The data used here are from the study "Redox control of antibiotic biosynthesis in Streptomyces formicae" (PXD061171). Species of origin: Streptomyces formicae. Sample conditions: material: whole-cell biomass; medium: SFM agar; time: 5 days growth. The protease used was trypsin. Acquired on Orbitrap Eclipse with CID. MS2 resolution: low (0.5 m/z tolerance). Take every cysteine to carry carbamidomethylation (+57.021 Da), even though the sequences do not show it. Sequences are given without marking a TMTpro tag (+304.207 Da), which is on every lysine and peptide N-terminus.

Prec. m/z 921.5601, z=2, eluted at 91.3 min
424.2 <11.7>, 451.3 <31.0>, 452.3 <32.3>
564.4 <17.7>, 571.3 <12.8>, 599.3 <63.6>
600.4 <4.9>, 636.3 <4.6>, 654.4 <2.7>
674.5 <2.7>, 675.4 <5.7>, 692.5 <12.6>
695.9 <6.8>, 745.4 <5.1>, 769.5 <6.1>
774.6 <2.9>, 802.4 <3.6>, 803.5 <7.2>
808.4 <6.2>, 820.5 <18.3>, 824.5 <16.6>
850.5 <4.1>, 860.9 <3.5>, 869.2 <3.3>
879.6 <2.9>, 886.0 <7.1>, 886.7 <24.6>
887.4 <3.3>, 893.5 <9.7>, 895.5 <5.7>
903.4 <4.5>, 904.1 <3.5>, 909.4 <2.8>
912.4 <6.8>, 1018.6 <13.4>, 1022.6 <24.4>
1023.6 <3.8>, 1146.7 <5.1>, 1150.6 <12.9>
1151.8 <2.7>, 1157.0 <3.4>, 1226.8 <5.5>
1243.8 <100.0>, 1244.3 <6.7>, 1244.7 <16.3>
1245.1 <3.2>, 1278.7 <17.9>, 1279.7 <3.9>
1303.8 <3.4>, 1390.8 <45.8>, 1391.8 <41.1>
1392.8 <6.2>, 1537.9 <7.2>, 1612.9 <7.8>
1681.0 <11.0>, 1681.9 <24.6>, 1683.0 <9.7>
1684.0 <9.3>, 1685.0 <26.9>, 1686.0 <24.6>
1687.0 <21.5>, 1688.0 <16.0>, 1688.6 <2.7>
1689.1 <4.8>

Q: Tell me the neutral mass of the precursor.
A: 1841.106 Da = 2 × (m/z − 1.00728).

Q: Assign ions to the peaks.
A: [(451.3, "y1"), (564.4, "y2"), (692.5, "y3"), (820.5, "y4"), (1018.6, "y6"), (1146.7, "y7"), (1243.8, "y8"), (1390.8, "y9"), (695.9, "y9++"), (452.3, "b1"), (599.3, "b2"), (824.5, "b4"), (1022.6, "b6"), (1150.6, "b7"), (1278.7, "b8"), (674.5, "y3-H2O"), (675.4, "y3-NH3"), (802.4, "y4-H2O"), (803.5, "y4-NH3"), (1226.8, "y8-NH3"), (424.2, "a1"), (571.3, "a2"), (895.5, "a5"), (600.4, "b2 isotope"), (1023.6, "b6 isotope"), (1151.8, "b7 isotope"), (1279.7, "b8 isotope")]

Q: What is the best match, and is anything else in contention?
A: FFPQVVQQLK
Probability correct: 99%

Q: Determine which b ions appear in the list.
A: b1, b2, b4, b6, b7 and b8.

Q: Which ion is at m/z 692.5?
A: Assignment for m/z 692.5: y3, i.e. the last 3 residues (QLK), charge 1+.

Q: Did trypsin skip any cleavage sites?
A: Missed cleavages: none.